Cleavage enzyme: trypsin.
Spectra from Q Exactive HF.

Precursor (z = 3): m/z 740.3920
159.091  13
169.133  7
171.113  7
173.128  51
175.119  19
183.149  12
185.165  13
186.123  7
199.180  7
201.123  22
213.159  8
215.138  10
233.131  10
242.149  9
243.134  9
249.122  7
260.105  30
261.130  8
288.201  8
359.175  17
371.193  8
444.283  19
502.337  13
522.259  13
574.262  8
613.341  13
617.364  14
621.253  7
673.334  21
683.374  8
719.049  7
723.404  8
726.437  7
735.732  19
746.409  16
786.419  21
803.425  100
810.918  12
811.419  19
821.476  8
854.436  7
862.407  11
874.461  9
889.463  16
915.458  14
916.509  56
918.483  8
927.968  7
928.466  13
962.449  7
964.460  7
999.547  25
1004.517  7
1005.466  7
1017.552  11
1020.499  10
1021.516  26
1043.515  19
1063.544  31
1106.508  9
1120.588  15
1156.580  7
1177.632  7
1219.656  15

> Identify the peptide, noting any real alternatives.
LGKC[Carbamidomethyl]DVIEQIM[Oxidation]IGEDTILR (confidence 90%)

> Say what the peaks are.
171.11 = b2, 175.12 = y1, 288.20 = y2, 371.19 = int(IEQ), 502.34 = y4, 522.26 = b9++, 574.26 = b5, 617.36 = y5, 673.33 = b6, 719.05 = parent-CH4SO+++, 746.41 = y6, 786.42 = b7, 803.43 = y7, 915.46 = b8, 916.51 = y8, 999.55 = y9-CH4SO, 1043.52 = b9, 1063.54 = y9